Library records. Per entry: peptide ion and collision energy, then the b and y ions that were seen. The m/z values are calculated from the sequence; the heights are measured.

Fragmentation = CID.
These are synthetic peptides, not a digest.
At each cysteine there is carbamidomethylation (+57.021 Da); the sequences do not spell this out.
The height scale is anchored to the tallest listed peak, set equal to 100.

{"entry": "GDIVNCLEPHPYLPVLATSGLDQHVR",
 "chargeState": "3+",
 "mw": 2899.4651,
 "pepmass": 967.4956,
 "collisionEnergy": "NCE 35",
 "mz_array": [274.187, 286.140, 384.212, 385.208, 411.246, 412.722, 456.238, 499.251, 506.762, 539.305, 542.281, 568.264, 598.823, 648.357, 654.332, 659.282, 696.883, 698.322, 753.425, 754.864, 767.416, 772.366, 803.390, 824.437, 852.924, 883.483, 901.408, 911.469, 944.985, 952.013, 995.509, 998.461, 1000.539, 1012.517, 1039.025, 1065.061, 1067.536, 1083.554, 1121.603, 1124.078, 1135.520, 1181.591, 1196.638, 1201.618, 1232.573, 1245.620, 1258.639, 1295.707, 1308.174, 1314.150, 1363.684, 1364.716, 1392.759, 1395.636, 1505.844, 1508.720, 1605.773, 1704.841, 1765.960, 1817.925, 1888.963, 1990.010],
 "intensity_array": [1, 1, 1, 3, 3, 1, 2, 3, 5, 10, 4, 2, 4, 1, 9, 5, 16, 2, 6, 5, 12, 10, 5, 23, 12, 21, 25, 23, 22, 17, 5, 2, 100, 25, 4, 20, 5, 22, 24, 6, 6, 6, 7, 20, 4, 2, 41, 3, 9, 9, 12, 2, 13, 2, 3, 11, 1, 3, 2, 1, 2, 1],
 "ion": ["y2", "b3", "y6++", "b4", "y3", "y7++", "y8++", "b5", "y9++", "y4", "y10++", "b10++", "y11++", "y12++", "y5", "b6", "y13++", "b12++", "y14++", "b13++", "y6", "b7", "b14++", "y7", "b15++", "y16++", "b8", "y8", "b17++", "y17++", "b18++", "b9", "y18++", "y9", "b19++", "y19++", "b20++", "y10", "y20++", "b21++", "b10", "b22++", "y11", "y21++", "b11", "b23++", "y22++", "y12", "y23++", "b24++", "b25++", "y24++", "y13", "b12", "y14", "b13", "b14", "b15", "y16", "b16", "b17", "b18"]}

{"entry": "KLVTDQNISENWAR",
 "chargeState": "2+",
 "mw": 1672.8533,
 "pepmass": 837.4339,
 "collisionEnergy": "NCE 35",
 "mz_array": [242.186, 246.156, 341.255, 400.219, 432.235, 438.222, 442.302, 495.244, 500.277, 546.278, 557.329, 559.273, 564.798, 616.786, 621.820, 667.310, 675.321, 685.388, 714.859, 716.844, 750.378, 762.353, 773.386, 799.431, 875.437, 912.515, 989.480, 999.547, 1117.538, 1128.589, 1232.565, 1242.632, 1333.613, 1428.712, 1432.682, 1499.749, 1545.766],
 "intensity_array": [1, 2, 11, 1, 7, 1, 6, 1, 1, 35, 50, 2, 1, 1, 1, 6, 15, 7, 3, 6, 1, 100, 12, 8, 27, 31, 36, 5, 87, 13, 37, 6, 66, 4, 35, 6, 12],
 "ion": ["b2", "y2", "b3", "b7++", "y3", "y7++", "b4", "y8++", "b9++", "y4", "b5", "y9++", "b10++", "y10++", "b11++", "y11++", "y5", "b6", "b12++", "y12++", "b13++", "y6", "y13++", "b7", "y7", "b8", "y8", "b9", "y9", "b10", "y10", "b11", "y11", "b12", "y12", "b13", "y13"]}

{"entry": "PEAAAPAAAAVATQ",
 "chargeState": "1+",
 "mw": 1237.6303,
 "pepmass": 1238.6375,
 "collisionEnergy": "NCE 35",
 "mz_array": [369.177, 418.230, 440.214, 489.267, 537.267, 560.304, 608.304, 631.341, 679.341, 702.378, 750.378, 799.431, 821.415, 870.468, 920.484, 941.505, 991.521, 1012.542, 1092.568, 1141.585],
 "intensity_array": [1, 1, 7, 1, 5, 1, 12, 1, 21, 1, 31, 50, 48, 10, 100, 1, 65, 3, 51, 1],
 "ion": ["b4", "y4", "b5", "y5", "b6", "y6", "b7", "y7", "b8", "y8", "b9", "y9", "b10", "y10", "b11", "y11", "b12", "y12", "b13", "y13"]}

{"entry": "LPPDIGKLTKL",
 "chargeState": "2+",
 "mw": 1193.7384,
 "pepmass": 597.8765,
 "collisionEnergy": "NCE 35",
 "mz_array": [211.144, 260.197, 301.715, 308.197, 330.226, 361.216, 361.245, 386.768, 423.224, 444.282, 474.329, 492.808, 532.329, 536.308, 541.334, 602.424, 659.445, 721.424, 772.529, 834.508, 887.556, 935.556, 984.609, 1063.651, 1081.662],
 "intensity_array": [7, 1, 1, 1, 1, 2, 2, 1, 4, 1, 3, 21, 29, 6, 100, 1, 5, 2, 8, 2, 2, 4, 51, 1, 1],
 "ion": ["b2", "y2", "y5++", "b3", "y6++", "b7++", "y3", "y7++", "b4", "y8++", "y4", "y9++", "b10++", "b5", "y10++", "y5", "y6", "b7", "y7", "b8", "y8", "b9", "y9", "b10", "y10"]}

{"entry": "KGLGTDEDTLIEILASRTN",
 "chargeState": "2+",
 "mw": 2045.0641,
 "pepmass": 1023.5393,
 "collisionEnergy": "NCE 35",
 "mz_array": [299.208, 356.229, 390.210, 457.277, 459.214, 477.242, 515.756, 548.279, 565.332, 572.298, 572.304, 636.820, 661.363, 673.370, 693.362, 701.346, 774.447, 785.422, 795.404, 816.373, 828.938, 874.439, 903.489, 906.989, 917.421, 930.981, 957.513, 959.492, 1016.573, 1030.505, 1129.658, 1143.589, 1230.705, 1272.632, 1345.732, 1385.716, 1474.775, 1498.800, 1569.837, 1589.802, 1656.869, 1690.849, 1747.871, 1812.970, 1860.955, 1917.976],
 "intensity_array": [1, 5, 5, 4, 3, 18, 1, 36, 1, 39, 39, 3, 59, 2, 3, 14, 62, 3, 2, 79, 3, 9, 93, 38, 12, 6, 42, 26, 18, 11, 30, 45, 100, 32, 37, 37, 63, 33, 16, 18, 5, 8, 16, 1, 3, 10],
 "ion": ["b3", "b4", "y3", "b5", "b9++", "y4", "b10++", "y5", "y10++", "b11++", "b6", "b12++", "y6", "y12++", "b13++", "b7", "y7", "b15++", "y14++", "b8", "b16++", "y16++", "y8", "b17++", "b9", "y17++", "b18++", "y18++", "y9", "b10", "y10", "b11", "y11", "b12", "y12", "b13", "y13", "b14", "b15", "y14", "b16", "y15", "y16", "b17", "y17", "y18"]}

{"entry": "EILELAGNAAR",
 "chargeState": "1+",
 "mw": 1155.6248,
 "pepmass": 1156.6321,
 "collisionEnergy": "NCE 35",
 "mz_array": [356.218, 431.236, 485.261, 488.258, 559.295, 598.345, 669.382, 672.379, 726.403, 801.421, 840.446, 911.483, 914.505, 982.520, 1027.589],
 "intensity_array": [7, 2, 10, 8, 10, 6, 9, 100, 2, 8, 3, 17, 10, 1, 80],
 "ion": ["b3", "y4", "b4", "y5", "y6", "b5", "b6", "y7", "b7", "y8", "b8", "b9", "y9", "b10", "y10"]}

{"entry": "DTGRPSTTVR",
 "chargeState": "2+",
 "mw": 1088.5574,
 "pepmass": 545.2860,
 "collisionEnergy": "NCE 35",
 "mz_array": [175.119, 217.082, 274.103, 274.187, 282.161, 330.687, 358.172, 375.235, 408.696, 408.738, 430.204, 437.249, 458.230, 476.283, 487.773, 563.315, 614.289, 660.367, 715.337, 816.385, 816.469, 873.490, 915.453],
 "intensity_array": [4, 1, 1, 1, 1, 1, 1, 1, 1, 1, 5, 4, 1, 1, 100, 1, 1, 14, 1, 2, 2, 1, 4],
 "ion": ["y1", "b2", "b3", "y2", "y5++", "y6++", "b7++", "y3", "b8++", "y7++", "b4", "y8++", "b9++", "y4", "y9++", "y5", "b6", "y6", "b7", "b8", "y7", "y8", "b9"]}